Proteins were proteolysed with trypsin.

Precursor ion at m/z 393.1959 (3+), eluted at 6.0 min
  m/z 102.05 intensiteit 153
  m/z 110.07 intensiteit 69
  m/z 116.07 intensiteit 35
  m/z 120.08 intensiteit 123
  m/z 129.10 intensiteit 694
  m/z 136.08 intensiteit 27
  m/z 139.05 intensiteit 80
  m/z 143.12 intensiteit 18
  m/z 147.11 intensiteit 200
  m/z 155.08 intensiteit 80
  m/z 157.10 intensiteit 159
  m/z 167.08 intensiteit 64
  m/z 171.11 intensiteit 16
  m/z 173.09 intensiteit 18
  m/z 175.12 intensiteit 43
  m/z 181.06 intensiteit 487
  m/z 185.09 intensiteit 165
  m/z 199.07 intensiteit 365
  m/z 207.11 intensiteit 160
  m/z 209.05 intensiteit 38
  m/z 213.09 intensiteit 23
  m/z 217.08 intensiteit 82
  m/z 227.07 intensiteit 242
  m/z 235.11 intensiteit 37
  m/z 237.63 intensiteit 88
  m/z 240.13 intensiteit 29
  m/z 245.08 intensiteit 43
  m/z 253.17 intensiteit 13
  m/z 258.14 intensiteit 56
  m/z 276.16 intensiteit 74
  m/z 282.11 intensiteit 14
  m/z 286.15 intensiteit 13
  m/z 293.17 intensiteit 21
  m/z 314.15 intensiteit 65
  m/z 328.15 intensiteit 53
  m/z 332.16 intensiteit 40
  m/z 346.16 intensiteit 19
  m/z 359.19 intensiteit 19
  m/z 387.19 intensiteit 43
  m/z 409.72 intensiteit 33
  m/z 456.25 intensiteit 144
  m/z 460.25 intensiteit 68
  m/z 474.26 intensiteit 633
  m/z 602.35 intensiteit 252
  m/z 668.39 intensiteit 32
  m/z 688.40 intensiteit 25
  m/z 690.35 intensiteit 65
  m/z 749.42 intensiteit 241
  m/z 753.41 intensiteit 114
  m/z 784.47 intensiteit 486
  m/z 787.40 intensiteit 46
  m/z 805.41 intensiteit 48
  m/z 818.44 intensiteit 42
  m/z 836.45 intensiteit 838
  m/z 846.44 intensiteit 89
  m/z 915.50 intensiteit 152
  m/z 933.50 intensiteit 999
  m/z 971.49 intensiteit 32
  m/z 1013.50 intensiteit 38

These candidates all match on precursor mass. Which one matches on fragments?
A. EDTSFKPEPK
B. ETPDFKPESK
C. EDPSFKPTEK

Choose C, EDPSFKPTEK.

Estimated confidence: almost certain
Fragment matches:
933.50	y8
836.45	y7
474.26	y4
602.35	y5
227.07	b2-H2O
749.42	y6
147.11	y1
185.09	int PS
207.11	int SF-CO
157.10	int PS-CO
102.05	a1
915.50	y8-H2O
456.25	y4-H2O
120.08	Imm-F
237.63	y4^2
217.08	a2
460.25	int PSFK
314.15	int PSF-H2O
167.08	int PS-H2O
258.14	y2-H2O
328.15	int PTE
245.08	b2
818.44	y7-H2O
332.16	int PSF
235.11	int SF
409.72	y7-H2O^2
213.09	int DP
293.17	y5-NH3^2
359.19	y3-H2O